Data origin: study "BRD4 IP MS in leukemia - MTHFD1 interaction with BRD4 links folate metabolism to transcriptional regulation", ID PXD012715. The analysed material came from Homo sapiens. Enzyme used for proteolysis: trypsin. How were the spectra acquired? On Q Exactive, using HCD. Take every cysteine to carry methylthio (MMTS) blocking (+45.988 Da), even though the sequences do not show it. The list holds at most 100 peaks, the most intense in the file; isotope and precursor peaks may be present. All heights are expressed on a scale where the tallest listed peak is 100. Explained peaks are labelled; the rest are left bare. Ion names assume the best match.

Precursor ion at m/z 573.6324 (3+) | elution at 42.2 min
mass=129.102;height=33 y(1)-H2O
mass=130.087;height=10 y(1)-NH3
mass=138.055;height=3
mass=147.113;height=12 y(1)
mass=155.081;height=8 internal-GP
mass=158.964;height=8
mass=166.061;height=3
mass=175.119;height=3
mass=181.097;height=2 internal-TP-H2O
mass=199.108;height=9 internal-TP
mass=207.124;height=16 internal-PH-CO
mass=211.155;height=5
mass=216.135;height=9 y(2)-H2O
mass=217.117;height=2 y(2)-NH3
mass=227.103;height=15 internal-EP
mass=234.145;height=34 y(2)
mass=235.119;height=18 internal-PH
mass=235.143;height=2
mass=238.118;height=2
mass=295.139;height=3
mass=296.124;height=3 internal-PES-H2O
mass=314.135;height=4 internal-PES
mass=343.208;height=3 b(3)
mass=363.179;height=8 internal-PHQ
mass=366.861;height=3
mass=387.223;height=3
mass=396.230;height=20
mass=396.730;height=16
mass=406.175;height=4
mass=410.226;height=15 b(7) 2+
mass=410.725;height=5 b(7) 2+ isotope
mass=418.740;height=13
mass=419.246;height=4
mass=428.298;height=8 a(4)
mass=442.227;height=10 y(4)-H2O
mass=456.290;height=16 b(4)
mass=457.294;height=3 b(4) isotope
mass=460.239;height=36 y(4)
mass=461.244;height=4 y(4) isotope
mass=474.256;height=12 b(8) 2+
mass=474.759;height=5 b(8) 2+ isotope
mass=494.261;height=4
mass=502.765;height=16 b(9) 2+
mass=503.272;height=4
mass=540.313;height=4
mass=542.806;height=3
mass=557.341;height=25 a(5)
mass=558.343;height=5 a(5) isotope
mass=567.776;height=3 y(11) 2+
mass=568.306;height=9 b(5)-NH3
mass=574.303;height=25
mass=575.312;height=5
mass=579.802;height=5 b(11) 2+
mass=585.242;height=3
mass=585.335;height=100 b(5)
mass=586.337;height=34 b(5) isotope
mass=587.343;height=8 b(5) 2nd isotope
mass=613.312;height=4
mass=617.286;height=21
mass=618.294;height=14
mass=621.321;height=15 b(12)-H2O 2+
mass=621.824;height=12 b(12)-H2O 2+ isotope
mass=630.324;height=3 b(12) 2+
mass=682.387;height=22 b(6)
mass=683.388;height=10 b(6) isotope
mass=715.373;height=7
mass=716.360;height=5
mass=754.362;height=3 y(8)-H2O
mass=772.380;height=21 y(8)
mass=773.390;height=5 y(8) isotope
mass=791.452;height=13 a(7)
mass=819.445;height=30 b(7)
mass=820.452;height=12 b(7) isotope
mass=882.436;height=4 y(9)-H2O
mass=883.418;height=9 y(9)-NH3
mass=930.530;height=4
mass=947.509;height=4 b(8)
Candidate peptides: {"RVSLEPHQGPGTPESK": "99%"}
Molecular formula: C73H119N23O25
Intensity explained: 77%
Bond coverage: 11 of 15
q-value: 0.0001
From protein: Nuclear mitotic apparatus protein 1 (NUMA1, Q14980)
Precursor neutral mass: 1717.875 Da
Residues whose order the peaks leave open: R1-S3, P10-G11, P13-E14